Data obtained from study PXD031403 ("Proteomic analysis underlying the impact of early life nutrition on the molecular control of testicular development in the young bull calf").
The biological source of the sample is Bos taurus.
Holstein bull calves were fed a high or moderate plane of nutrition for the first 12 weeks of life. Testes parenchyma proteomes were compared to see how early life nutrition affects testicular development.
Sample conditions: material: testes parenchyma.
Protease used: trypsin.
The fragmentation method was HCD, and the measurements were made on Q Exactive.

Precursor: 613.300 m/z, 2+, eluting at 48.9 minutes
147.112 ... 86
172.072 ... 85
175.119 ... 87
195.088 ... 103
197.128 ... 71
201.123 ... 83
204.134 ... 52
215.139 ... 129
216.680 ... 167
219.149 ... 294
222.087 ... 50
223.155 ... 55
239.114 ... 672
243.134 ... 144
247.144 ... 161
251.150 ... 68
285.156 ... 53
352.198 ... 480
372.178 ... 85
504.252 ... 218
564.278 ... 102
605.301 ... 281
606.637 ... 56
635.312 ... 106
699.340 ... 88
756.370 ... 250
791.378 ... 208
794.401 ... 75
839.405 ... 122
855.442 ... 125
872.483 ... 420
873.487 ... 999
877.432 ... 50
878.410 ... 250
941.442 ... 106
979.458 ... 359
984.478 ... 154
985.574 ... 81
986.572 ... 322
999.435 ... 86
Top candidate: NGIM[Oxidation]DTVQFGK, 0.90
Chemical formula: C52H84N14O18S
Calculated mass: 1224.5809 Da
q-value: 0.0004
Observed mass: 1224.585 Da
Assigned peaks:
| m/z | ion |
|---|---|
| 147.112 | y1 |
| 172.072 | b2 |
| 204.134 | y2 |
| 285.156 | b3 |
| 794.401 | y7 |
| 941.442 | y8 |